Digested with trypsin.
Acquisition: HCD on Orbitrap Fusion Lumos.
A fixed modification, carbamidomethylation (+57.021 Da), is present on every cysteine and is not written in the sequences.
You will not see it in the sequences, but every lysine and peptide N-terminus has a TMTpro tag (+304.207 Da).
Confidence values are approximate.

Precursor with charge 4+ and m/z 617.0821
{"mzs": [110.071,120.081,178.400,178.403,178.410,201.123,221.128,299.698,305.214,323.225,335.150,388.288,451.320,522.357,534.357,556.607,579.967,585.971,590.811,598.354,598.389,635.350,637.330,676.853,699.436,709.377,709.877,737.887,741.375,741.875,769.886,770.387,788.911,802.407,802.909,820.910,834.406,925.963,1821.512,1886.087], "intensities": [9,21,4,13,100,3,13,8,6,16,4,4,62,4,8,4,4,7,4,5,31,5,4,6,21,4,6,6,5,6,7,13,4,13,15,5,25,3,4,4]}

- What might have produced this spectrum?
  PM(+15.99)AYIHFTAEGEVTFK (95%)

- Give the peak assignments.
  110.07: imm H
120.08: imm F
201.12: internal VT
299.70: y2²⁺
305.21: whole tag
451.32: y1
590.81: b7²⁺
598.39: y2
676.85: b9²⁺
699.44: y3
741.38: b10²⁺
741.88: b10²⁺+i
769.89: b11²⁺
770.39: b11²⁺+i
834.41: b12²⁺

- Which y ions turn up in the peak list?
  y1, y2 and y3.